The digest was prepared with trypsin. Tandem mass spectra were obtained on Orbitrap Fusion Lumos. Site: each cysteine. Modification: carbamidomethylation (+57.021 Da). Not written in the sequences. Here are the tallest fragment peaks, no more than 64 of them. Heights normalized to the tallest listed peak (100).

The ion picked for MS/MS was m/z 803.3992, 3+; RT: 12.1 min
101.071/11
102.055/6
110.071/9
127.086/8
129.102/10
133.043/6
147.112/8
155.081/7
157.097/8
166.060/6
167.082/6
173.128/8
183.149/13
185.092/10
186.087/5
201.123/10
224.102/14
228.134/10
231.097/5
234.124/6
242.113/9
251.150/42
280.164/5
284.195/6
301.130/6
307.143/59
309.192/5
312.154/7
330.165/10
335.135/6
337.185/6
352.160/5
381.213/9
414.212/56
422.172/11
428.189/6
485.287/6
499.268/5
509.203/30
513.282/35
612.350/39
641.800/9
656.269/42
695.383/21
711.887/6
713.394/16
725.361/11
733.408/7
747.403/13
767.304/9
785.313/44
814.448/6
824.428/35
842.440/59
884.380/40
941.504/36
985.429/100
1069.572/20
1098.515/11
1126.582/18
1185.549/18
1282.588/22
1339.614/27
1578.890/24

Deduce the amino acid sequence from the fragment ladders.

For the precursor at m/z 803.3992 in charge state 3+, the neutral mass is 2407.176 Da.

Starting from water plus a proton (19.018), the y series reads from the C-terminus:
y1 147.112: +128.094 = K
y2 307.143: +160.031 = C(+57.02)
y3 422.172: +115.029 = D
y4 509.203: +87.031 = S
y5 656.269: +147.066 = F
y6 785.313: +129.044 = E
y7 884.380: +99.067 = V
y8 985.429: +101.049 = T
y9 1098.515: +113.086 = L/I
y10 1185.549: +87.034 = S
y11 1282.588: +97.039 = P
y12 1339.614: +57.026 = G
Intact peptide (MH+) less the final y ion: 1068.57 = unidentified residues

The b ladder begins at 1.007 (a proton) and is read from the N-terminus:
b2 251.150: +250.143 = maybe H + L/I; order not shown
b3 414.212: +163.062 = Y
b4 513.282: +99.070 = V
b5 612.350: +99.068 = V
b6 713.394: +101.044 = T
b7 842.440: +129.046 = E
b8 941.504: +99.064 = V
b9 1069.572: +128.068 = Q
b10 1126.582: +57.010 = G

These singly charged ions give only part of the sequence: (250.143 Da)YVVTEVQGPSLTVEFSDCK. L stands for leucine or isoleucine, which have the same mass.

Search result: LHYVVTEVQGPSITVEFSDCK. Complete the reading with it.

- LH: calculated 250.143, observed 250.143
Total: 2407.173 Da calculated, 2407.176 Da from the precursor.

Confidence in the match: firm
Marked peaks: 101.071 imm Q, 102.055 imm E, 110.071 imm H, 127.086 internal GP-CO, 129.102 y1-H2O, 133.043 imm C(cam), 147.112 y1, 155.081 internal GP, 157.097 internal PS-CO, 167.082 internal PS-H2O, 173.128 internal VT-CO, 185.092 internal PS, 186.087 internal QG, 201.123 internal VT, 224.102 internal GPS-H2O, 228.134 internal VQ, 231.097 internal TE, 242.113 internal GPS, 251.150 b2, 301.130 internal HY, 307.143 y2, 312.154 internal VTE-H2O, 330.165 internal VTE, 414.212 b3, 422.172 y3, 485.287 a4, 499.268 internal HYVV, 509.203 y4, 513.282 b4, 612.350 b5, 641.800 y11++, 656.269 y5, 695.383 b6-H2O, 713.394 b6, 767.304 y6-H2O, 785.313 y6, 814.448 a7, 824.428 b7-H2O, 842.440 b7, 884.380 y7, 941.504 b8, 985.429 y8, 1069.572 b9, 1098.515 y9, 1126.582 b10, 1185.549 y10, 1282.588 y11, 1339.614 y12